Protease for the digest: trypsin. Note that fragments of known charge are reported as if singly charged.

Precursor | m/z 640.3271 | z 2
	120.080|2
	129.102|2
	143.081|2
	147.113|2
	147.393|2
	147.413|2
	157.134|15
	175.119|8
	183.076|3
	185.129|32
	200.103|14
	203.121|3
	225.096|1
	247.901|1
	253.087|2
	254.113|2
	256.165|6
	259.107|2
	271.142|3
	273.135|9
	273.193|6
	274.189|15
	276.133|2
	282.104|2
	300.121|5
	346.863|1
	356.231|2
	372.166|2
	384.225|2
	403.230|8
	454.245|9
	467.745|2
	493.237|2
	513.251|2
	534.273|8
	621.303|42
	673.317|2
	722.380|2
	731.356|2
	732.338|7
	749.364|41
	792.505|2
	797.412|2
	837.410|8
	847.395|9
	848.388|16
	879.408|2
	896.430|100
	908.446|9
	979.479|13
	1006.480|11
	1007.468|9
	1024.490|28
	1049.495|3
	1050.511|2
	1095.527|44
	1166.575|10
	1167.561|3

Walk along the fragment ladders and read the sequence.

Precursor (2+) at m/z 640.3271: neutral mass 1278.640 Da.

y series (read from the C-terminus; start 19.018, water plus a proton):
y1 175.119: +156.101 = R
y2 274.189: +99.070 = V
y3 403.230: +129.041 = E
y4 534.273: +131.043 = M
y5 621.303: +87.030 = S
y6 749.364: +128.061 = Q
y7 896.430: +147.066 = F
y8 1024.490: +128.060 = Q
y9 1095.527: +71.037 = A
y10 1166.575: +71.048 = A
Mass difference, last y ion to MH+: 113.07 = L/I

b ions: N-terminus first, starting mass one proton (1.007):
b2 185.129: +184.122 = a gap that may be A + L/I (this step gives no order)
b3 256.165: +71.036 = A
b4 384.225: +128.060 = Q
b? 1006.480: +622.255 = a gap (residues unknown)
Step from the final b ion to the whole peptide (MH+ - H2O): 255.16 = a gap that may be R + V (this step gives no order)

The assignment is LAAQFQSMEVR, and calculation gives its mass as 1278.639 Da. The steps do not tell L from I, so the letters chosen there are not shown by the ladders.

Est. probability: 0.99
Ions assigned: 175.12 [y1+], 274.19 [y2+], 403.23 [y3+], 534.27 [y4+], 621.30 [y5+], 749.36 [y6+], 896.43 [y7+], 1024.49 [y8+], 1095.53 [y9+], 1166.58 [y10+], 185.13 [b2+], 256.17 [b3+], 384.23 [b4+], 1006.48 [b9+], 731.36 [y6-H2O+], 732.34 [y6-NH3+], 879.41 [y7-NH3+], 1007.47 [y8-NH3+], 157.13 [a2+], 356.23 [a4+], 143.08 [int AA], 200.10 [int AQ], 271.14 [int AAQ], 276.13 [int QF], 120.08 [imm. F]